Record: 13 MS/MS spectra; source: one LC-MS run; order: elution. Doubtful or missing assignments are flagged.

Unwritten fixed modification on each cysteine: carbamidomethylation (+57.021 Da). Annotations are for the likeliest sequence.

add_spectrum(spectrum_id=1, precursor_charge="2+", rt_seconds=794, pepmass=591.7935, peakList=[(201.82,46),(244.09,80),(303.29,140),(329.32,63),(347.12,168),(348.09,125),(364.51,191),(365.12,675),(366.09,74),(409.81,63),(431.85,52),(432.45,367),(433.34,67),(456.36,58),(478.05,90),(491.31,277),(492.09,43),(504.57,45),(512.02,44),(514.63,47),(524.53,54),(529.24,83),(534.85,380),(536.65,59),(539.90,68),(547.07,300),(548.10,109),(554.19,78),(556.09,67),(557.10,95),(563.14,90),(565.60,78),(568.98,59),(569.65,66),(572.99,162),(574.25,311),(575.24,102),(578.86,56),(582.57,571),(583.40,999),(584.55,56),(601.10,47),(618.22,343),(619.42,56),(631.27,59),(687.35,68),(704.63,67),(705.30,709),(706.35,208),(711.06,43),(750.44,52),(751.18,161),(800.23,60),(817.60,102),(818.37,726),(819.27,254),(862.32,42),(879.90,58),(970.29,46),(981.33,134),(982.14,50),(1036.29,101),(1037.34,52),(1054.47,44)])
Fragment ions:
303.29 y2 +RK
432.45 y3 +E
547.07 y4 +D
618.22 y5 +A
705.30 y6 +S
818.37 y7 +L
409.81 y7^2+
981.33 y8 +Y
491.31 y8^2+
534.85 y9^2+ +S
201.82 b2 +NS
365.12 b3 +Y
478.05 b4 +L
751.18 b7 +SAD
1036.29 b9 +ER
529.24 y4-18
687.35 y6-18
800.23 y7-18
347.12 b3-18
862.32 b8-18
582.57 prec-18^2+
366.09 b3 iso1
433.34 y3 iso1
548.10 y4 iso1
619.42 y5 iso1
706.35 y6 iso1
819.27 y7 iso1
982.14 y8 iso1
1037.34 b9 iso1
Ranked matches:
1. NSYLSADERK (secure, 99%)
PTMs: none
Share of listed intensity explained: 63%
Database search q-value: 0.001
Observed mass: 1181.572 Da

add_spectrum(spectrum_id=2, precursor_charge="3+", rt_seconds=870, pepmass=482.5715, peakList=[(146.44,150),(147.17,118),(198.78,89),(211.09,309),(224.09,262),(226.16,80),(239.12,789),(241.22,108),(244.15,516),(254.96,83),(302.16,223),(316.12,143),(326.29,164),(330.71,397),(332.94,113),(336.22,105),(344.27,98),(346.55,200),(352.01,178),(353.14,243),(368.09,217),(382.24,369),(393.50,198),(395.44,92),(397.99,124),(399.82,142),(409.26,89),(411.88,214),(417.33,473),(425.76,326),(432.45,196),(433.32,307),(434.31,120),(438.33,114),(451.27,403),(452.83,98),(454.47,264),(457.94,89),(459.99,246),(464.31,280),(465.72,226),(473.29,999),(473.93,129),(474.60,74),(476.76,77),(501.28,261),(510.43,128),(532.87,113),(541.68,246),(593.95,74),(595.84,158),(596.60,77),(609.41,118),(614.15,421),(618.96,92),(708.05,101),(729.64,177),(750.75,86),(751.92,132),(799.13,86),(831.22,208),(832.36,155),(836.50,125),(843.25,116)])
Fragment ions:
417.33 y4
330.71 y7^2+ +GGE
336.22 b7^2+
593.95 y13-18^2+
326.29 b3-17
476.76 prec-18^3+
Ranked matches:
1. QITTAVGDGGEAGNR (secure, 98%)
PTMs: none
Share of listed intensity explained: 10%
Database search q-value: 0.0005
Observed mass: 1444.693 Da

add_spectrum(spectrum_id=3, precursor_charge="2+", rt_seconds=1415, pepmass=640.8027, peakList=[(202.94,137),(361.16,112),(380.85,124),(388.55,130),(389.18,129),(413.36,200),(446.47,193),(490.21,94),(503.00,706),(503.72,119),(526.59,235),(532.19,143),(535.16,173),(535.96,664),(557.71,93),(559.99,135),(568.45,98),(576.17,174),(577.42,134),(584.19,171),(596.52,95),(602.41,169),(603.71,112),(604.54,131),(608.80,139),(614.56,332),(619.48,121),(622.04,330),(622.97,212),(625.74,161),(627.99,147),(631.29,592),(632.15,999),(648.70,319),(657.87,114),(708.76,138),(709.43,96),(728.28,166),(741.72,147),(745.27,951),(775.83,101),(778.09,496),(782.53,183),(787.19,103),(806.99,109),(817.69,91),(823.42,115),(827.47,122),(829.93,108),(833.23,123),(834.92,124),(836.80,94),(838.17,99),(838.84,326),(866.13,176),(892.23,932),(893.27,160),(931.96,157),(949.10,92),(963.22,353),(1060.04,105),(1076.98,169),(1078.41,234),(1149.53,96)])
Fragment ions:
503.00 y5
632.15 y6 +E
745.27 y7 +I
892.23 y8 +F
446.47 y8^2+
963.22 y9 +A
1078.41 y10 +D
1149.53 y11 +A
202.94 b2 +MA
535.96 b5 +DAF
778.09 b7 +IE
949.10 b9 +GN
893.27 y8 iso1
Ranked matches:
1. MADAFIEGNQGK (secure, 99%)
PTMs: none
Share of listed intensity explained: 43%
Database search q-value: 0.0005
Observed mass: 1279.591 Da

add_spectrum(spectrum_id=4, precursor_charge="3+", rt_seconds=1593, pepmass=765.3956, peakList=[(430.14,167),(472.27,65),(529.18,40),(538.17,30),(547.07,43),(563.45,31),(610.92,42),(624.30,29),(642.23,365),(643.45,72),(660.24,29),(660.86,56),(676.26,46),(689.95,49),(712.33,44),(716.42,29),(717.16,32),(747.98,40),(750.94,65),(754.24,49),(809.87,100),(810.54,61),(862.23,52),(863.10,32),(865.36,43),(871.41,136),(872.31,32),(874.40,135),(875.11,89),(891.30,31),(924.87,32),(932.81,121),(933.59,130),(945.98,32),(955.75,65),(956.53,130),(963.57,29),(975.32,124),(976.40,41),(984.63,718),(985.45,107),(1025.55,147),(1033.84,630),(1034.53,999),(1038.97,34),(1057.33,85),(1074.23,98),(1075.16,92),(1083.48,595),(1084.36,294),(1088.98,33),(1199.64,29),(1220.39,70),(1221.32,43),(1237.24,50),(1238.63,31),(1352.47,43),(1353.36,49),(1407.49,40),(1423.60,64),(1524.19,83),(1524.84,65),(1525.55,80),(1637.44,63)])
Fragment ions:
430.14 y4
642.23 y6 +PD
871.41 y8 +TK
1057.33 y10 +DA
1220.39 y11 +Y
660.24 y12^2+ +V
809.87 y15^2+ +GEI
874.40 y16^2+ +E
955.75 y17^2+ +Y
984.63 y18^2+ +G
1033.84 y19^2+ +V
1083.48 y20^2+ +V
547.07 b5
676.26 b6 +E
862.23 b8 +GE
975.32 b9 +I
1352.47 b12 +VYD
1423.60 b13 +A
712.33 b13^2+
875.11 b16^2+ +TKP
932.81 b17^2+ +D
624.30 y6-18
1074.23 b10 or y20-18^2+
863.10 b8 iso1
872.31 y8 iso1
976.40 b9 iso1
1221.32 y11 iso1
Ranked matches:
1. KVVGYEGEIVYDATKPDGTPR (secure, 99%)
PTMs: none
Share of listed intensity explained: 55%
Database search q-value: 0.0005
Observed mass: 2293.165 Da

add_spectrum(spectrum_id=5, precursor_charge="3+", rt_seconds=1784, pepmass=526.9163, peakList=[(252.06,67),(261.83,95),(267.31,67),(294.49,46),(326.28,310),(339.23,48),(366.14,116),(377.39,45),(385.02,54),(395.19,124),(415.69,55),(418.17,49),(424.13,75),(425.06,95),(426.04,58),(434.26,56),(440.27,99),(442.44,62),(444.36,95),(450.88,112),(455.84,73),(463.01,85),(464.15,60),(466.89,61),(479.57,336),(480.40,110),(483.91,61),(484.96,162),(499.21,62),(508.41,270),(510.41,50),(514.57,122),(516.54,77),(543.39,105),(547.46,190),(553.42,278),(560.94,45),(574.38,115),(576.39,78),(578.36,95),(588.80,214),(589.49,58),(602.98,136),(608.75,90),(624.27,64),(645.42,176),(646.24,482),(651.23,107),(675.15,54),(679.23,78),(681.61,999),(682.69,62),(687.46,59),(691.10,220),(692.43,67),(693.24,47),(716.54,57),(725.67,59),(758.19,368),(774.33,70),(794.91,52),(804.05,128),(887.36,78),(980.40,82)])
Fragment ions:
415.69 y7^2+
479.57 y9^2+ +GA
553.42 y10^2+ +F
588.80 y11^2+ +A
681.61 y13^2+ +AD
366.14 b8-18^2+
646.24 y12^2+ or b12^2+
Ranked matches:
1. TDADAFGAYLHQGGR (secure, 98%)
PTMs: none
Share of listed intensity explained: 31%
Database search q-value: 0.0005
Observed mass: 1577.727 Da

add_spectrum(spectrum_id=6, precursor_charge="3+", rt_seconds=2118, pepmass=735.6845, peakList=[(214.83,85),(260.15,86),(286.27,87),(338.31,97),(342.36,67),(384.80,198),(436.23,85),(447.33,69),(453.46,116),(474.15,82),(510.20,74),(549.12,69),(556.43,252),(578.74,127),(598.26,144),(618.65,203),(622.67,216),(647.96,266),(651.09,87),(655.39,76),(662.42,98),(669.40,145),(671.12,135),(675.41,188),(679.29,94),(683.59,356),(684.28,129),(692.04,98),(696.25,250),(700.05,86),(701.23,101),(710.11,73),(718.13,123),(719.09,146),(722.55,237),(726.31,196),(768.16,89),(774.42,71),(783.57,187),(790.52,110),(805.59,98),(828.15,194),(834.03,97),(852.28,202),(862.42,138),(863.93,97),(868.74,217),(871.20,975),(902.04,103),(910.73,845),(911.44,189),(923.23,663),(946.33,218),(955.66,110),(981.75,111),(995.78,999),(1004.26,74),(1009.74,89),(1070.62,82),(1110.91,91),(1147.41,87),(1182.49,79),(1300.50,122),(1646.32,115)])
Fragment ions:
338.31 y2 +YR
510.20 y4 +GD
768.16 y6 +EE
384.80 y6^2+
549.12 y10^2+
862.42 y15^2+
995.78 y18^2+ +AVP
286.27 b3 +TLA
683.59 b13^2+
436.23 y3-17
902.04 y16-18^2+
910.73 y16^2+ or y8
Ranked matches:
1. TLAVPIVHM(+15.99)MDAAAEEGDYR (uncertain, 60%)
2. TLAVPIVHMM(+15.99)DAAAEEGDYR (uncertain, 40%)
The doubt is over which residue is modified.
Observed mass: 2204.032 Da

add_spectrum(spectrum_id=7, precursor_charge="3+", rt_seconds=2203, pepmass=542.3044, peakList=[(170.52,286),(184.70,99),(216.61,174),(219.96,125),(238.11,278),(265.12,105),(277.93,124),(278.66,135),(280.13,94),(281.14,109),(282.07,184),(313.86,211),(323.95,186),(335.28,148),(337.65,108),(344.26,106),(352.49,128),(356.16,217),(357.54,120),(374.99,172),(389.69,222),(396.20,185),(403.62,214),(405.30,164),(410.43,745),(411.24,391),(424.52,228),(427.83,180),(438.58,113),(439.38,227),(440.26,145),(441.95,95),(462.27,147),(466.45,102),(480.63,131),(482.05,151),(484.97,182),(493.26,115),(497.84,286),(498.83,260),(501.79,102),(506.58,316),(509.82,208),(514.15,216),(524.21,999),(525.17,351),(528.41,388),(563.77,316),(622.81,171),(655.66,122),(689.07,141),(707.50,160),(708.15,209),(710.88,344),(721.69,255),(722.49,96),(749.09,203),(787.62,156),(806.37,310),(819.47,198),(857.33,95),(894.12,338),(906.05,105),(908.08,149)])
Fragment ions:
819.47 y7
410.43 y7^2+
438.58 y8^2+ +G
563.77 y10^2+ +YS
655.66 y12^2+ +IA
749.09 b7
374.99 b7^2+
806.37 b8 +G
403.62 b8^2+
501.79 b10^2+ +PV
710.88 y13-18^2+
482.05 y9^2+ or b5-17
Ranked matches:
1. ADKIAYSGPVYSLLK (secure, 99%)
PTMs: none
Share of listed intensity explained: 22%
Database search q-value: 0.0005
Observed mass: 1623.891 Da

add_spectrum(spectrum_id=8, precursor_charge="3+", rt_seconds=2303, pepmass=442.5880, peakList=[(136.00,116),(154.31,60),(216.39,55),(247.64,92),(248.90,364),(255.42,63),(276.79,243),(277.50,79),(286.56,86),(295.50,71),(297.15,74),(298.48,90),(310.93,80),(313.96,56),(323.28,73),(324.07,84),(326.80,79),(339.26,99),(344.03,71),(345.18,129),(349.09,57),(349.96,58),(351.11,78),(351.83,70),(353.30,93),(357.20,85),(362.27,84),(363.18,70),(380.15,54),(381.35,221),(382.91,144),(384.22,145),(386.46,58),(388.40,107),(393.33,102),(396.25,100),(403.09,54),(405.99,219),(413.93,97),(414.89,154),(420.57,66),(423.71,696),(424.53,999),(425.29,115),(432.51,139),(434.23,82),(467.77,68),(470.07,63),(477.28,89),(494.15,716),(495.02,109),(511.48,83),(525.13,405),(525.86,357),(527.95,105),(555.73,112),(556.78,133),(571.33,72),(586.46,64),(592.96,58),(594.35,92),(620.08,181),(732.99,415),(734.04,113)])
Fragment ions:
494.15 y4
247.64 y4^2+
297.15 y5^2+ +V
525.13 y9^2+
276.79 b2 +YI
620.08 b5 +VDE
732.99 b6 +L
248.90 a2
495.02 y4 iso1
734.04 b6 iso1
Ranked matches:
1. YIVDELVPHIK (probable, 90%)
PTMs: none
Share of listed intensity explained: 29%
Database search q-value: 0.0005
Observed mass: 1324.742 Da

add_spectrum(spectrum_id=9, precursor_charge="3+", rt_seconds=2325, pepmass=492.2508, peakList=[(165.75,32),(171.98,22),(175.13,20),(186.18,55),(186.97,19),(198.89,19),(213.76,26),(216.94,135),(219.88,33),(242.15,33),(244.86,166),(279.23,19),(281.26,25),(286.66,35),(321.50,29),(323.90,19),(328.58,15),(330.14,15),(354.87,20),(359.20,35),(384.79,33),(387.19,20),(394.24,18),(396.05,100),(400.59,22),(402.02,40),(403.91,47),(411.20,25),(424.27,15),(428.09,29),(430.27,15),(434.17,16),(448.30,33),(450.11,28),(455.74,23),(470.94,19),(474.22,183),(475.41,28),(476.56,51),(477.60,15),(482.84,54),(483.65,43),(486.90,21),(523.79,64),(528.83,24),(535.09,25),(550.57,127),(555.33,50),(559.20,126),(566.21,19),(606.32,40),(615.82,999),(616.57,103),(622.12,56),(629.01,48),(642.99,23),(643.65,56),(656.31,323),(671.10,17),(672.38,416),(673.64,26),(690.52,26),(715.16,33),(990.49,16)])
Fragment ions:
559.20 y5
656.31 y6 +P
615.82 y10^2+
244.86 b2 +ML
216.94 a2
550.57 y9-18^2+ or y9-17^2+
672.38 b5 or y11^2+
Ranked matches:
1. MLIQWFPGHM(+15.99)AK (probable, 95%)
PTMs: oxidation on M10
Share of listed intensity explained: 54%
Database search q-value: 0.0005
Observed mass: 1473.731 Da

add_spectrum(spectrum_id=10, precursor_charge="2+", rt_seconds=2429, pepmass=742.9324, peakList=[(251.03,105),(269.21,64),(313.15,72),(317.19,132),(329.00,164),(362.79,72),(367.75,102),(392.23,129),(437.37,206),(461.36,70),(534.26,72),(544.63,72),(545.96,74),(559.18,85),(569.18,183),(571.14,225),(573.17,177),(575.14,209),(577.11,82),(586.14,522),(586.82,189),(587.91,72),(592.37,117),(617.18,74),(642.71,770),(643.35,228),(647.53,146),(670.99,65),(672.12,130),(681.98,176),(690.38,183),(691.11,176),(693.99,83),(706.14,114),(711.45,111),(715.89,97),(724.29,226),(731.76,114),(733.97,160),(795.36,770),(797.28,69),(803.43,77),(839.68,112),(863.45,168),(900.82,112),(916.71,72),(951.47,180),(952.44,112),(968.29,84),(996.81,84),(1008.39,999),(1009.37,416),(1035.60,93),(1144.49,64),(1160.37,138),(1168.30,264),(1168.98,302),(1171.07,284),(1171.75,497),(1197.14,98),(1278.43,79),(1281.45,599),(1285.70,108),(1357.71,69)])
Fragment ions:
317.19 y3 +IGK
569.18 y5 +HD
795.36 y7 +IL
951.47 y9 +GV
1008.39 y10 +G
1171.75 y11 +Y
586.14 y11^2+
642.71 y12^2+ +L
534.26 b5
690.38 b7 +GV
803.43 b8 +I
1281.45 b12
573.17 b6-18
672.12 b7-18
1035.60 b10-18
733.97 prec-18^2+
952.44 y9 iso1
1009.37 y10 iso1
Ranked matches:
1. SLLYGGVILHDIGK (secure, 99%)
PTMs: none
Share of listed intensity explained: 51%
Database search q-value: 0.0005
Observed mass: 1483.850 Da

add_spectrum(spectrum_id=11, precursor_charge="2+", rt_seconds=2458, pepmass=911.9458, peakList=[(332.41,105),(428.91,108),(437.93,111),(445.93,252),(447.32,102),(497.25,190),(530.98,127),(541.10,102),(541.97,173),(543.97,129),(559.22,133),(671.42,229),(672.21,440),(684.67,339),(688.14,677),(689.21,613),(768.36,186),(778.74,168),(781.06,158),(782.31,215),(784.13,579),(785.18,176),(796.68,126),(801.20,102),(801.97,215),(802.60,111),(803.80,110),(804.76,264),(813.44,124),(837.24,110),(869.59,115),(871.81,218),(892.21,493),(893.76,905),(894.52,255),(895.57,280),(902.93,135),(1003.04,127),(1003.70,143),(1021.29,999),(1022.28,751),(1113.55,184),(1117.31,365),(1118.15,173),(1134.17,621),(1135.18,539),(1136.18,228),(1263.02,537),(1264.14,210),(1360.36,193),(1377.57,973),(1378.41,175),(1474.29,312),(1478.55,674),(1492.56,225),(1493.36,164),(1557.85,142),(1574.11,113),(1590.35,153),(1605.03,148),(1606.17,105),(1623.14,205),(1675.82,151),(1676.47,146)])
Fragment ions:
559.22 y5
688.14 y6 +E
892.21 y8 +GF
1021.29 y9 +E
1134.17 y10 +I
1377.57 y12 +NE
1478.55 y13 +T
801.97 b7
1492.56 b13
1676.47 b15 +IA
541.10 y5-18
541.97 b5-18
784.13 b7-18
428.91 b4-17 or y4-17
445.93 b4 or y4
1117.31 b10-18 or y10-17
1360.36 b12-17 or y12-17
902.93 prec-18^2+
1022.28 y9 iso1
1378.41 y12 iso1
1493.36 b13 iso1
Ranked matches:
1. NTETNEIEGFEIDIAK (secure, 99%)
PTMs: none
Share of listed intensity explained: 46%
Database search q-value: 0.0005
Observed mass: 1821.877 Da

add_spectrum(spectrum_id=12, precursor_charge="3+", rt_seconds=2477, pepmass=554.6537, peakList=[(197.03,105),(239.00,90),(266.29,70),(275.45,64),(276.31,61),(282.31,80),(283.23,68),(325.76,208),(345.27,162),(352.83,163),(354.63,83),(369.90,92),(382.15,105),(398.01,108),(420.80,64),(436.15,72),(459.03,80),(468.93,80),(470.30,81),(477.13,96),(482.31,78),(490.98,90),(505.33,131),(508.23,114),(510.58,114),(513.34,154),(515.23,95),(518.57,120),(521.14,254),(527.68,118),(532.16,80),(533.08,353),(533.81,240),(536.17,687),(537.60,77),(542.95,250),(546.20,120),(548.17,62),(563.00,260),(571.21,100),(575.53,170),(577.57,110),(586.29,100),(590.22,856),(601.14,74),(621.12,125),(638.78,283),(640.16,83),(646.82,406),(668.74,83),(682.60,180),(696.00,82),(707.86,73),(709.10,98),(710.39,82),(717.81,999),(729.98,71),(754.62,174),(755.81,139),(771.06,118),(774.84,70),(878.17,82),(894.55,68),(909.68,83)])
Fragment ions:
345.27 y3 +GIR
515.23 y5 +GI
533.81 y9^2+
590.22 y10^2+ +I
646.82 y11^2+ +L
682.60 y12^2+ +A
717.81 y13^2+ +A
774.84 y14^2+ +N
510.58 b9^2+
Ranked matches:
1. INAALIEM(+15.99)FKGIGIR (secure, 99%)
PTMs: oxidation on M8
Share of listed intensity explained: 31%
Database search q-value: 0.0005
Observed mass: 1660.939 Da

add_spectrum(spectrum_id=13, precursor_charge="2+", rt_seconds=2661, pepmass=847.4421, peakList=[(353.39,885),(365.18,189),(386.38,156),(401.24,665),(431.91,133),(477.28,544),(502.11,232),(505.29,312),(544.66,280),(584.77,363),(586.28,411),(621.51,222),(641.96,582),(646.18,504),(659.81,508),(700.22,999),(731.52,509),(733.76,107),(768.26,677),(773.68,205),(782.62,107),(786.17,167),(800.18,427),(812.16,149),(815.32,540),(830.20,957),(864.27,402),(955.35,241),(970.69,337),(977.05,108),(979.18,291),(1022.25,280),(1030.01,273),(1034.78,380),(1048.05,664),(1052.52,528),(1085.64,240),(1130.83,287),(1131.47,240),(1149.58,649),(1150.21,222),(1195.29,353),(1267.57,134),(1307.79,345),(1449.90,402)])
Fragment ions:
646.18 y6
830.20 y8 +LA
1149.58 y11 +DGF
864.27 b9
1195.29 b12 +LAM(+15.99)
1131.47 y11-18
641.96 b7-18
812.16 y16^2+ or y8-18
977.05 b10 or y9
Ranked matches:
1. AGLGM(+15.99)VDGFLAM(+15.99)LPAAK (secure, 99%)
PTMs: oxidation on M5 and oxidation on M12
Share of listed intensity explained: 23%
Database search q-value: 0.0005
Observed mass: 1692.870 Da

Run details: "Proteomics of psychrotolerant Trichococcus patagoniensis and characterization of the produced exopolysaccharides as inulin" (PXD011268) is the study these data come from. Species: Trichococcus patagoniensis. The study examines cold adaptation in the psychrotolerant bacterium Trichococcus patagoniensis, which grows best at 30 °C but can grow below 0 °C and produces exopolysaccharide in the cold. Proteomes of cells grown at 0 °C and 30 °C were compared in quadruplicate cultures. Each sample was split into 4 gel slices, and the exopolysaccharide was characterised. Recorded for this sample: strain: DSM 18806T; material: cells; treatment: growth at 30 °C; extract: French press lysate, in-gel tryptic digest; fraction: gel slice c. The proteins had been digested by trypsin. Note that the data were acquired on LTQ Orbitrap with CID fragmentation. Fragment m/z values are accurate only to about 0.5.